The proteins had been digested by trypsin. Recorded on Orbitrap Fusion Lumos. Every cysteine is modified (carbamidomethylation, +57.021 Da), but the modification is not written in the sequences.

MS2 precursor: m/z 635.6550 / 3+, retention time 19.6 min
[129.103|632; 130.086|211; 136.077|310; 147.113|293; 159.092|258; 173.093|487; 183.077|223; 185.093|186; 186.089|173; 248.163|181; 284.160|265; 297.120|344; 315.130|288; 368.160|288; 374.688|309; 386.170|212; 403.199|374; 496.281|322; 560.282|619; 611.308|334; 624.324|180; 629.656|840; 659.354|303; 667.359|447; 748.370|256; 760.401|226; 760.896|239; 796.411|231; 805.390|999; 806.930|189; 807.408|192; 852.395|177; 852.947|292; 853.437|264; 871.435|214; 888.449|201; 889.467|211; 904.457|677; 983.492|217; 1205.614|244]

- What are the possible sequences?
  EANAWKSTLVGHDTFTK
Estimated confidence: confident

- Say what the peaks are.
  y1-H2O+ 129.10
y1-NH3+ 130.09
y1+ 147.11
W immonium 159.09
a2+ 173.09
b2-H2O+ 183.08
internal-AN 186.09
y2+ 248.16
b3-H2O+ 297.12
b3+ 315.13
b4-H2O+ 368.16
y6++ 374.69
b4+ 386.17
y7++ 403.20
y4+ 496.28
y5+ 611.31
precursor-H2O+++ 629.66
y12++ 667.36
y6+ 748.37
y13++ 760.40
y13++ isotope 760.90
y7+ 805.39
y15++ 852.95
y8+ 904.46
b9-H2O+ 983.49
y11+ 1205.61